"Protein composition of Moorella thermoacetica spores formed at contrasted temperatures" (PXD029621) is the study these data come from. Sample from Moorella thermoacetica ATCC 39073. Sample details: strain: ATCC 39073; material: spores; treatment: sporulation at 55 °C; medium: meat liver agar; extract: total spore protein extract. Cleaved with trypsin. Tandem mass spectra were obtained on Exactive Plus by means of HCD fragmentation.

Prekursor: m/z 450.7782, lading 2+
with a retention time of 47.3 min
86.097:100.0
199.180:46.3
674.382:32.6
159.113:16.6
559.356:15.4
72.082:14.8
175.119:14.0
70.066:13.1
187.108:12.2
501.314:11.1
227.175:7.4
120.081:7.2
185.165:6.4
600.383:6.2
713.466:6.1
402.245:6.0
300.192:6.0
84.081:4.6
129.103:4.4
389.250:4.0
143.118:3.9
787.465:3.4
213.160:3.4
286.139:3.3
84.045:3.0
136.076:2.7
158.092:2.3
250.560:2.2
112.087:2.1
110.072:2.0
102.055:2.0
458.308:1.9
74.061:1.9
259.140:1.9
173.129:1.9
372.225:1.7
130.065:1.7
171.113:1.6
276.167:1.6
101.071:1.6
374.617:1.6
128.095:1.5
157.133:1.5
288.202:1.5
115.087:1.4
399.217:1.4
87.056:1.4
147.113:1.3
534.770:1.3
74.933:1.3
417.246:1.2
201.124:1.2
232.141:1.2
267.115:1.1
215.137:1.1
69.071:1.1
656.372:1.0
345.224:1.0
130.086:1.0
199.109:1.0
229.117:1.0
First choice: LIDGILTR, 0.99
Modified residues: none
Formula: C40H73N11O12
Theoretical neutral mass: 899.5440 Da
Explained intensity: 61%
Bonds covered: 6 of 7
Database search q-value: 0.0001
Precursor neutral mass: 899.542 Da
Stretches of unproven order: G4-I5
Fragment annotation: 74.06: T immonium | 86.10: L/I immonium | 112.09: R-NH3 immonium | 143.12: int. GI-CO | 158.09: y1-NH3 | 171.11: int. GI | 175.12: y1 | 199.18: a2 | 201.12: int. ID-CO | 215.14: int. LT | 227.18: b2 | 229.12: int. ID | 259.14: y2-NH3 | 276.17: y2 | 286.14: int. IDG | 372.23: y3-NH3 | 389.25: y3 | 559.36: y5 | 656.37: y6-H2O | 674.38: y6 | 787.47: y7
Another precursor seems to contribute: SVLVVGLGR (2+), giving 187.11: b2 | 232.14: y2 | 300.19: b3 | 345.22: y3 | 402.25: y4 | 501.31: y5 | 600.38: y6 | 713.47: y7